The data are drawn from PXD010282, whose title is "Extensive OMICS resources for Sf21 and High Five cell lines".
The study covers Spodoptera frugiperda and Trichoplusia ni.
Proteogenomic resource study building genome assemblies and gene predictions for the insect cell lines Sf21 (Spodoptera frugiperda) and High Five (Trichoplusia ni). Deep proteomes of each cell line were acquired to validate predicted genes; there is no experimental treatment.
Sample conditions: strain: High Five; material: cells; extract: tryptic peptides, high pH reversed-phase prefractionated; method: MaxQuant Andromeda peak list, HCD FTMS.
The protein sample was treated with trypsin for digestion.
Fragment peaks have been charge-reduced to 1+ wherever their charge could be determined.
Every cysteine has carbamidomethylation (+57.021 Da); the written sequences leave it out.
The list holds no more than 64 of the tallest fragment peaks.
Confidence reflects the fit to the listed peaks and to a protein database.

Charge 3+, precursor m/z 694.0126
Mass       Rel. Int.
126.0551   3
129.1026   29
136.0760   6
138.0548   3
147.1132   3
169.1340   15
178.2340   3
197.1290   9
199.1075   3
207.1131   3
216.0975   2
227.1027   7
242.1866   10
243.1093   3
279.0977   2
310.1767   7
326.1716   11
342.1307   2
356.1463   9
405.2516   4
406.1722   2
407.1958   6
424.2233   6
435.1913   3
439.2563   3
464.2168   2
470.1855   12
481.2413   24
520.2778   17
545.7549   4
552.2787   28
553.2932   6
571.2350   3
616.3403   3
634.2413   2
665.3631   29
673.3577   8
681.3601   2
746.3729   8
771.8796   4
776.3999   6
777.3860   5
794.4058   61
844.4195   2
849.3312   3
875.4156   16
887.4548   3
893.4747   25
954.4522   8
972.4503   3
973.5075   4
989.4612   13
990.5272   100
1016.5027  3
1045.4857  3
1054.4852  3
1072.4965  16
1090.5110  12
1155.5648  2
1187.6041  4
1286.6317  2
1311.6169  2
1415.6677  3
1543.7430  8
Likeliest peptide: LKYDPEENTPVELAGNYK (confidence 99%)
Modifications: none
Elemental formula: C93H142N22O32
Intensity explained: 89%
Protein match: Tetratricopeptide repeat protein 4-like (LOC113494185, A0A7E5VIU9)
Species: Trichoplusia ni
Stretches of unproven order: L1-K2, P5-E6
Fragment matches:
  129.1026 y1-H2O
  136.0760 imm Y
  147.1132 y1
  169.1340 internal-PV-CO
  197.1290 internal-PV
  199.1075 internal-TP
  216.0975 internal-NT
  227.1027 internal-PE
  242.1866 b2
  243.1093 internal-AGN
  279.0977 internal-YD
  310.1767 y2
  326.1716 internal-PVE
  342.1307 internal-DPE
  356.1463 internal-PEE
  405.2516 b3
  406.1722 internal-AGNY
  407.1958 y3-NH3
  424.2233 y3
  439.2563 internal-PVEL
  464.2168 y4-NH3
  470.1855 internal-PEEN
  481.2413 y4
  520.2778 b4
  545.7549 b9++
  552.2787 y5
  571.2350 internal-PEENT
  665.3631 y6
  746.3729 b6
  771.8796 y14-H2O++
  776.3999 y7-H2O
  777.3860 y7-NH3
  794.4058 y7
  875.4156 b7
  893.4747 y8
  973.5075 y9-NH3
  989.4612 b8
  990.5272 y9
  1072.4965 b9-H2O
  1090.5110 b9
  1187.6041 y11-H2O
  1286.6317 b11
  1415.6677 b12
  1543.7430 y14-NH3